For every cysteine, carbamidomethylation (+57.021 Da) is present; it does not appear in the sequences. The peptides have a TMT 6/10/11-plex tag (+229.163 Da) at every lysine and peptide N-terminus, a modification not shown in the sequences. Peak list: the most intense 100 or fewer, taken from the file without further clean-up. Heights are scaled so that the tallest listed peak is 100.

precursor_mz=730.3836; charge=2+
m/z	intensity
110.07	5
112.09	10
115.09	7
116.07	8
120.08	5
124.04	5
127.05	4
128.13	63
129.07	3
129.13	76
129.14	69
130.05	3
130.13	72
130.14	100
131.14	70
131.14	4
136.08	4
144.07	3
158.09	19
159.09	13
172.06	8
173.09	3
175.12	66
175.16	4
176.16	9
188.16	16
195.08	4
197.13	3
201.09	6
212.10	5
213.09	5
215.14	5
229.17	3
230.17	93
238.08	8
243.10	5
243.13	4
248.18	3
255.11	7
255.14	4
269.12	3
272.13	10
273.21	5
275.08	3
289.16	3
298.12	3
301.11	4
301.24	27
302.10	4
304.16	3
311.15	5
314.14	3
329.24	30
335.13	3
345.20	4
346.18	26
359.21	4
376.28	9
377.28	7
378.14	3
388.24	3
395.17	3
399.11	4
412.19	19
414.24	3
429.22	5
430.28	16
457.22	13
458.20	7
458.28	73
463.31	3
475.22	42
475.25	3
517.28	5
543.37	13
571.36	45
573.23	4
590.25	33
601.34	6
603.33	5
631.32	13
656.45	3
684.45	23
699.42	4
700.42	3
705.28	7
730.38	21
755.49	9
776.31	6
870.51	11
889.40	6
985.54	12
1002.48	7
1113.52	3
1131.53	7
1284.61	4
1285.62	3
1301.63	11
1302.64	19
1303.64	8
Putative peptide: VEIIAN[Deamidated]DQ[Deamidated]GNR - medium, 65%; alternatively VEILAN[Deamidated]DQ[Deamidated]GNR - very low, 35%
I/L variants: identical fragment masses.
Observed mass: 1458.753 Da
Ions assigned for the leading candidate:
  112.09 imm. R-NH3
  128.13 reporter ion
  129.13 reporter ion
  129.14 reporter ion
  130.13 reporter ion
  130.14 reporter ion
  131.14 reporter ion
  131.14 reporter ion
  158.09 y1-NH3
  175.12 y1
  215.14 internal EI-CO
  230.17 intact tag
  243.13 internal EI
  272.13 y2-NH3
  289.16 y2
  301.11 internal Q[Deamidated]GN
  301.24 a1
  302.10 internal AN[Deamidated]D
  329.24 b1
  346.18 y3
  430.28 a2
  457.22 y4-H2O
  458.20 y4-NH3
  458.28 b2
  475.22 y4
  543.37 a3
  571.36 b3
  573.23 y5-NH3
  590.25 y5
  656.45 a4
  684.45 b4
  705.28 y6
  730.38 precursor^2+
  755.49 b5
  776.31 y7
  870.51 b6
  889.40 y8
  985.54 b7
  1002.48 y9
  1113.52 y10-H2O
  1131.53 y10

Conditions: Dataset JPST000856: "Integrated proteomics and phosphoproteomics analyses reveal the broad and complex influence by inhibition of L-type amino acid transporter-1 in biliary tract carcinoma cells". The specimen is from Homo sapiens. Experimental condition: strain: KKU-213; material: biliary tract cancer cells; extract: whole proteome. The digesting enzyme was trypsin. Mass spectrometer: Q Exactive.